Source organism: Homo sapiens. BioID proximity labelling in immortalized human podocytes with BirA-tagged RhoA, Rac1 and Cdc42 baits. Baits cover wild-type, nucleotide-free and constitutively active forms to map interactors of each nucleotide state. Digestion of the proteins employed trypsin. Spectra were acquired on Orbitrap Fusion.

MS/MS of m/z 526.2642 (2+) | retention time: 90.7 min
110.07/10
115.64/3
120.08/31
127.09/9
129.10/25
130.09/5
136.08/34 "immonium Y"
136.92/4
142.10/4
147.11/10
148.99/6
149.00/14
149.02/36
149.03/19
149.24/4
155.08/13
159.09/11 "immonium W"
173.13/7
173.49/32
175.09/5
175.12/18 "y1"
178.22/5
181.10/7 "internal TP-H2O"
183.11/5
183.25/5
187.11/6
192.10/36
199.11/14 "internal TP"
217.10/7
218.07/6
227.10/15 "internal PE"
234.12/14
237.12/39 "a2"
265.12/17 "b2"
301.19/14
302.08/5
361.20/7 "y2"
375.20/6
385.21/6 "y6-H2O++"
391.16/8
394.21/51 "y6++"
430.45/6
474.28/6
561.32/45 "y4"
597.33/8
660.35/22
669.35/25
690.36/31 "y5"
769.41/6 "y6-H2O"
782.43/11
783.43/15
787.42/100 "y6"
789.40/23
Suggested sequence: YTPESLWR
Confidence in the match: 99%
PTMs: none; Explained intensity: 46%; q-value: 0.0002; Protein match: Schlafen family member 11 (SLFN11, Q7Z7L1); Position in protein: 407-414; Neutral mass: 1050.514 Da; Stretches of unproven order: Y1-T2, S5-L6